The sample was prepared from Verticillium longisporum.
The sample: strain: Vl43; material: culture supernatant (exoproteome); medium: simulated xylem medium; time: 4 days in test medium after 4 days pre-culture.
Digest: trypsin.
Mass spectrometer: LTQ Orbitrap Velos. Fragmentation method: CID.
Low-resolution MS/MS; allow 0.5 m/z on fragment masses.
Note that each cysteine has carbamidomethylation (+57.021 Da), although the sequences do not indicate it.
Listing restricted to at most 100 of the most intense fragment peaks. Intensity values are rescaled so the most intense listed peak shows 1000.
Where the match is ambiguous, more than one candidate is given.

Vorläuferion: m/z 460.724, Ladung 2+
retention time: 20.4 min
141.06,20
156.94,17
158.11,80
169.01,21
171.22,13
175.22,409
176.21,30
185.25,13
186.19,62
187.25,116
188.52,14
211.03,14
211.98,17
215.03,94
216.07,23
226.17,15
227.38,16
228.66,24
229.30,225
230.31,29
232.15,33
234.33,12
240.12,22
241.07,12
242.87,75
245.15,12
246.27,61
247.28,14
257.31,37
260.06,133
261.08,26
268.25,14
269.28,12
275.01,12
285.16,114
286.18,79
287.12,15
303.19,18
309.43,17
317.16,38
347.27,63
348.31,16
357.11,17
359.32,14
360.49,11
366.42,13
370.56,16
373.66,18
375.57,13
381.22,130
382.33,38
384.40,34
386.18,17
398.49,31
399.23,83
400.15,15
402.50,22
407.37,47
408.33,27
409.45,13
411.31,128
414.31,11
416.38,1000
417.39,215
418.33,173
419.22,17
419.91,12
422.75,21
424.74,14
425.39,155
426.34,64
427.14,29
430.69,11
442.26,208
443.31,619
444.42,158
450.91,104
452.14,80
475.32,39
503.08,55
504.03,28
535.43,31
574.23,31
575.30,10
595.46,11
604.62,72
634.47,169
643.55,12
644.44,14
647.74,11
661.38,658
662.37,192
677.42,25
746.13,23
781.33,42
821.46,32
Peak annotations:
y1-NH3: 158.11
y1: 175.22
y2-NH3: 229.30
a2: 232.15
y2: 246.27
b2: 260.06
b3: 317.16
y3: 347.27
y7(2+): 411.31
y4: 418.33
y4 13C: 419.22
a4: 475.32
b5: 574.23
b5 13C: 575.30
y6: 661.38
y6 13C: 662.37
y7: 821.46
Call: VCGWATAR
Confidence: 99%
Modified residues: only the fixed ones | Chemical formula: C39H61N13O11S | Theoretical neutral mass: 919.4334 Da | Bonds covered: 7 of 7 | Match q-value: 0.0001 | Order not shown by the fragments: none